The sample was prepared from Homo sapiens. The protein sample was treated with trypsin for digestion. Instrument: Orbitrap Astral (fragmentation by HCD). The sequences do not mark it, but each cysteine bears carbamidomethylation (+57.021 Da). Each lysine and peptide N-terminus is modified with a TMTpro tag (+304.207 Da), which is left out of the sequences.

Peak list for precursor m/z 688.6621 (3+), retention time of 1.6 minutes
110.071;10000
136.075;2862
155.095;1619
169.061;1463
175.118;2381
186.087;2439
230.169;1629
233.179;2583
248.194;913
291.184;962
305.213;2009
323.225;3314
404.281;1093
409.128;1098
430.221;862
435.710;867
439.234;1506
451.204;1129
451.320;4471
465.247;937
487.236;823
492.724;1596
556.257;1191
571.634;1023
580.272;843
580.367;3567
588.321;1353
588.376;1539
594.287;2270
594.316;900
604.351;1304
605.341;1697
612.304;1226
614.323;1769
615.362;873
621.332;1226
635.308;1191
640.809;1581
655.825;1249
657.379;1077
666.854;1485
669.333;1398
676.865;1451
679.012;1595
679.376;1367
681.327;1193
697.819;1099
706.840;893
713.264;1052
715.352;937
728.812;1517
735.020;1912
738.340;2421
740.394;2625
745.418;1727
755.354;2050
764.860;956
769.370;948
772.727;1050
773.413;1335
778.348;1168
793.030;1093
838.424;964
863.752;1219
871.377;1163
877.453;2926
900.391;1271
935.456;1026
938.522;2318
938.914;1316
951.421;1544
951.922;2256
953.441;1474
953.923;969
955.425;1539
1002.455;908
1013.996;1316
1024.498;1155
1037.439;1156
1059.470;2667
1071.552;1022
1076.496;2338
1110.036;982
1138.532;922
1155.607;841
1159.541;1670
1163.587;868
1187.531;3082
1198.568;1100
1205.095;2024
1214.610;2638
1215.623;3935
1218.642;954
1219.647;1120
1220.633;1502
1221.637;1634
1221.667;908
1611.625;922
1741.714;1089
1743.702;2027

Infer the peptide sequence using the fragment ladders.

Precursor m/z = 688.6621, charge = 3+, neutral mass = 2062.964 Da.

y ions, from the C-terminus, starting at water plus a proton (19.018):
y1 451.320: +432.302 = K(+304.21)
y2 580.367: +129.047 = E
y3 740.394: +160.027 = C(+57.02)
y4 877.453: +137.059 = H
y(n) 1163.587: +286.134 = an unassigned stretch
Last y -> MH+ (whole peptide): 900.38 = an unassigned stretch

b ions read from the N-terminal end; the starting point is a proton (1.007):
b1 465.247: +464.240 = C(+57.02) with the terminal +304.21
b2 594.287: +129.040 = E
b3 681.327: +87.040 = S
b4 738.340: +57.013 = G
b6 1002.455: +264.115 = a gap consistent with T + Y
b7 1059.470: +57.015 = G
b8 1187.531: +128.061 = Q

Joining the ladders at b 738.340 and y 1163.587: 163.05 = Y
Joining the ladders at b 1002.455 and y 1163.587: 101.06 = T

The matched peptide is CESGYTGQHCEK, calculated mass 2062.970 Da.

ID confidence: secure, 99%
Annotation: 110.071 = imm H; 136.075 = imm Y; 305.213 = cleaved tag; 430.221 = y4-H2O++; 439.234 = y4++; 451.320 = y1; 465.247 = b1; 580.367 = y2; 594.287 = b2; 681.327 = b3; 738.340 = b4; 740.394 = y3; 877.453 = y4; 1002.455 = b6; 1059.470 = b7; 1159.541 = a8; 1163.587 = y7; 1187.531 = b8